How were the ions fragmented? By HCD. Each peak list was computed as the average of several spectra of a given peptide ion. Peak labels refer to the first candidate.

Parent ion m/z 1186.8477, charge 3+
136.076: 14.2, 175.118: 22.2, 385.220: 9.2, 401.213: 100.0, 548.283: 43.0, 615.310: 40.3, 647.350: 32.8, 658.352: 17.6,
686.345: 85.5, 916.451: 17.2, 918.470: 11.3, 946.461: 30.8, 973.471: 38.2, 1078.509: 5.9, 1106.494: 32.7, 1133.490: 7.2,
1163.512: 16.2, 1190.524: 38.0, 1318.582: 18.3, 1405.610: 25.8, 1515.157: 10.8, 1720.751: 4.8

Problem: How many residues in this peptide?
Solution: 33 residues long.

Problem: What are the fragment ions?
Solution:
ion	m/z
y1 +R	175.12
y3 +PE	401.21
y4 +F	548.28
y5 +V	647.35
y8 +PGD	916.45
y9 +G	973.47
y11 +GC(+57.02)	1190.52
y13 +GA	1318.58
y14 +S	1405.61
b3 +RLD	385.22
b5 +TE	615.31
b6 +A	686.35
b8 +PY	946.46
b9 +C(+57.02)	1106.49
b10 +G	1163.51
a6	658.35
a8	918.47
a9	1078.51
Y immonium	136.08

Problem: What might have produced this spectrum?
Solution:
#1 RLDTEAPYC(+57.02)GPSSYNQGQESGAGC(+57.02)GPGDVFPER (prob. 0.99)

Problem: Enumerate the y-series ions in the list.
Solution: y1, y3, y4, y5, y8, y9, y11, y13 and y14.

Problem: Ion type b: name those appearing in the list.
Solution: b3, b5, b6, b8, b9 and b10.

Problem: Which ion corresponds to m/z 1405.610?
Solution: m/z: 1405.610 | Ion: y14 | Description: the last 14 residues (SGAGCGPGDVFPER), charge 1+

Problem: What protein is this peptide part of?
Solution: Keratinocyte proline-rich protein (KPRP, Q5T749), residues 522 to 554.